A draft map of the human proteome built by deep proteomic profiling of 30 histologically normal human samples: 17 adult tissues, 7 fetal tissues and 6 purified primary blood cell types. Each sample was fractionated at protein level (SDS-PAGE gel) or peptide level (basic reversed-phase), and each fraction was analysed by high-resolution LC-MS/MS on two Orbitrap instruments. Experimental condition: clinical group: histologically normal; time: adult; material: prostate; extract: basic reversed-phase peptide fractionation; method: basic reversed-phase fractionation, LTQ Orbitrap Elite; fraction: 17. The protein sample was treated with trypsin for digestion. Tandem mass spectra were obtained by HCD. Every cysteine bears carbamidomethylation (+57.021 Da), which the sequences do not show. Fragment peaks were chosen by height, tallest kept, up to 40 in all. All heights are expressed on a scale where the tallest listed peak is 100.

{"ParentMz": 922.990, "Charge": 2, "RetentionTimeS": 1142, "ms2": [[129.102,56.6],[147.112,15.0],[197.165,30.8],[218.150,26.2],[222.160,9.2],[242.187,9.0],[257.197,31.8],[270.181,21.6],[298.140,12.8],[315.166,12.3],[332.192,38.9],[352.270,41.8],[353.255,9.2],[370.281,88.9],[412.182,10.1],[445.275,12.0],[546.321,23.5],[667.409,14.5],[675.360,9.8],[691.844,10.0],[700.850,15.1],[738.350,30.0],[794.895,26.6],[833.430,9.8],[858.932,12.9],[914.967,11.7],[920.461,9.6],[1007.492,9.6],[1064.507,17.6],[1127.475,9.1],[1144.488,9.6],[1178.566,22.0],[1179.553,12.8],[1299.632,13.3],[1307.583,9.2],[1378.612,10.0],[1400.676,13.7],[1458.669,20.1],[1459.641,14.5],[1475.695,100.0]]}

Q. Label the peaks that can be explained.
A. [(129.102, "y1-H2O"), (147.112, "y1"), (218.150, "y2"), (242.187, "int KL"), (257.197, "b2"), (298.140, "int PAE"), (315.166, "y3-NH3"), (332.192, "y3"), (352.270, "b3-H2O"), (353.255, "b3-NH3"), (370.281, "b3"), (412.182, "int PAEN"), (445.275, "y4"), (546.321, "y5"), (667.409, "b6"), (675.360, "y6"), (691.844, "b14-H2O²⁺"), (700.850, "b14²⁺"), (738.350, "y15²⁺"), (794.895, "y16²⁺"), (833.430, "y8"), (858.932, "y17²⁺"), (920.461, "y9"), (1007.492, "y10"), (1064.507, "y11"), (1178.566, "y12"), (1299.632, "b13"), (1307.583, "y13"), (1378.612, "y14"), (1400.676, "b14"), (1458.669, "y15-NH3"), (1475.695, "y15")]

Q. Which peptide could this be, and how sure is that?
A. KKLPAENGSSSAETLNAK
Match probability: 99%

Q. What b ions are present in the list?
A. b2, b3, b6, b13 and b14.

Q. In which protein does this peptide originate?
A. Myosin light chain kinase, smooth muscle (MYLK, Q15746), residues 989 to 1006.